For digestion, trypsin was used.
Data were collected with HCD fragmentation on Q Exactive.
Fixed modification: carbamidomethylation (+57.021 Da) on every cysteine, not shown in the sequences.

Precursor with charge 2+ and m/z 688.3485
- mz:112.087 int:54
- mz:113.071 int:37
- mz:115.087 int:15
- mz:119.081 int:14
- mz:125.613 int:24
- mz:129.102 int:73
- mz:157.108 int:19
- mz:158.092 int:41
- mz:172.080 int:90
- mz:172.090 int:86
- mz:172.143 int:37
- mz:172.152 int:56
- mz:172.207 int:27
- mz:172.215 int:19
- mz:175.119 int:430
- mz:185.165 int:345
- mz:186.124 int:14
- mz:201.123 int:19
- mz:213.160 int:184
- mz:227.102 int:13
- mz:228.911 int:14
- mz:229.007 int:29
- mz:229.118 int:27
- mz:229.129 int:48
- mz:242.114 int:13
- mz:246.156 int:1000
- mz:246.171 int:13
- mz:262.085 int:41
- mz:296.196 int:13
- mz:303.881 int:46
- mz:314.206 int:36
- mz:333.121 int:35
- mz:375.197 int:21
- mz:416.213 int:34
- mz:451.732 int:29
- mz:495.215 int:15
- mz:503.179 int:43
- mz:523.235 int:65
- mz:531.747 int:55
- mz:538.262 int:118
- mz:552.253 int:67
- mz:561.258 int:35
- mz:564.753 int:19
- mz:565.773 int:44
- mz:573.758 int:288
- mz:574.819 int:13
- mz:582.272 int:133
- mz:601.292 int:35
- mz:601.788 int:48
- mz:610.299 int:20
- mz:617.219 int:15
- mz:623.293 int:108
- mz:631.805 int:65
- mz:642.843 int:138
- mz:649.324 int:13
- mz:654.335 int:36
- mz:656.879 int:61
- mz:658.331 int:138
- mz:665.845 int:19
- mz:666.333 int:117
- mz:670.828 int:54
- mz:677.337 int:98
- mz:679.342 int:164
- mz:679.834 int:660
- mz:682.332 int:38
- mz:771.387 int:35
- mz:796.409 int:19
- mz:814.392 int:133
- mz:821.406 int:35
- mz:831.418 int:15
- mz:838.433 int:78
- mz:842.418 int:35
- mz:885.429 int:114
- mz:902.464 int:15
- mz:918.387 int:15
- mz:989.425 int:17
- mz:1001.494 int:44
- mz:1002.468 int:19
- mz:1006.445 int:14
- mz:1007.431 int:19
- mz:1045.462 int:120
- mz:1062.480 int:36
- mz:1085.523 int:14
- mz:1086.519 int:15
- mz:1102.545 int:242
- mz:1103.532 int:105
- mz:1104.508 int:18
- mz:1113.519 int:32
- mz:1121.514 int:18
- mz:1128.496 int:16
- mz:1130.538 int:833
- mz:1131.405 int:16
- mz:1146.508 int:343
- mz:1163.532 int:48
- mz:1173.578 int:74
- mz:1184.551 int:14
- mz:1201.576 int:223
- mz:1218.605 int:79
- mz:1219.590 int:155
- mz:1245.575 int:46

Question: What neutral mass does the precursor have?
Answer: 1374.682 Da = 2 × (m/z − 1.00728).

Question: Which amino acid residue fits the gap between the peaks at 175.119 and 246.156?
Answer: The peaks are 71.037 apart, matching alanine (A) with residue mass 71.037.

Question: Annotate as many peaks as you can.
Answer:
175.119 y1 +R
246.156 y2 +A
375.197 y3 +E
538.262 y4 +Y
831.418 y6 +HR
416.213 y6++
902.464 y7 +A
451.732 y7++
1062.480 y8 +C
531.747 y8++
1163.532 y9 +T
582.272 y9++
631.805 y10++ +V
213.160 b2 +IV
314.206 b3 +T
682.332 b6 +CAH
838.433 b7 +R
1001.494 b8 +Y
1130.538 b9 +E
565.773 b9++
1201.576 b10 +A
601.292 b10++
157.108 y1-H2O
158.092 y1-NH3
229.129 y2-NH3
677.337 y5-NH3
814.392 y6-NH3
885.429 y7-NH3
1045.462 y8-NH3
523.235 y8-NH3++
1146.508 y9-NH3
573.758 y9-NH3++
1245.575 y10-NH3
623.293 y10-NH3++
296.196 b3-H2O
821.406 b7-NH3
1113.519 b9-NH3
1184.551 b10-NH3
185.165 a2
654.335 a6
1102.545 a9
1173.578 a10
679.342 precursor-H2O++
679.834 precursor-NH3++
201.123 int(VT)
262.085 int(TC)
333.121 int(TCA)
112.087 immonium R-NH3
601.788 b10++ M+1

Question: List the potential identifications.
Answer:
#1 IVTCAHRYEAR (99%)

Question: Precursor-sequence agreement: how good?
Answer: Theoretical m/z 688.3486; mass error -0.1 ppm.

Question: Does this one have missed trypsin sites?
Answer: n = 1; after R7.